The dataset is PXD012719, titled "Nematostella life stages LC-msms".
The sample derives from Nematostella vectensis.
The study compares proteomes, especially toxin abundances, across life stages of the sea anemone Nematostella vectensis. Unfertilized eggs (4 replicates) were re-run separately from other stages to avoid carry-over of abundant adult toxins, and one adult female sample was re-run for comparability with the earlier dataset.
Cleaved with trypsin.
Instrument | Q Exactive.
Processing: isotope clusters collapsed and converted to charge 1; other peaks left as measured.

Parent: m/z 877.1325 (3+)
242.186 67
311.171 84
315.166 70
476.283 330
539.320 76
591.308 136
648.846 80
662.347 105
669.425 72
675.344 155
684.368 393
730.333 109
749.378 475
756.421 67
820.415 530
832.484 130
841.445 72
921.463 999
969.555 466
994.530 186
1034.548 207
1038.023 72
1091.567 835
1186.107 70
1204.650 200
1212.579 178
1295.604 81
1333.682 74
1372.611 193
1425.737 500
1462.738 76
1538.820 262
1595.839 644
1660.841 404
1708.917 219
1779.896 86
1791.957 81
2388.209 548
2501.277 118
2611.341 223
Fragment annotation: 921.46 y9; 1091.57 y11; 1595.84 b14; 2388.21 y22; 820.42 y8; 1425.74 b12; 749.38 y7; 969.56 b8; 1660.84 y16; 476.28 y4; 1538.82 b13; 1708.92 b15; 1034.55 y10; 1204.65 y12; 591.31 y5; 832.48 b7; 2501.28 y23; 662.35 y6; 1779.90 y17-H2O; 1791.96 b16-H2O; 648.85 b11^2; 539.32 b5-NH3; 1462.74 y14; 1333.68 y13; 669.43 b6; 1186.11 y22-NH3^2; 315.17 internal TNV; 242.19 b2
Match: KITNVIYHPTEELGITASADSTIR
Estimated confidence: secure, 99%
Modifications: none | Monoisotopic mass: 2628.3759 Da | Error: -0.1 ppm | Intensity explained: 81% | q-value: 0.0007 | Protein match: Pre-mRNA-processing factor 19 (NEMVEDRAFT_v1g199033, A7RLW2) | Location: 269-292 | Protein's organism: Nematostella vectensis | Measured neutral mass: 2628.376 Da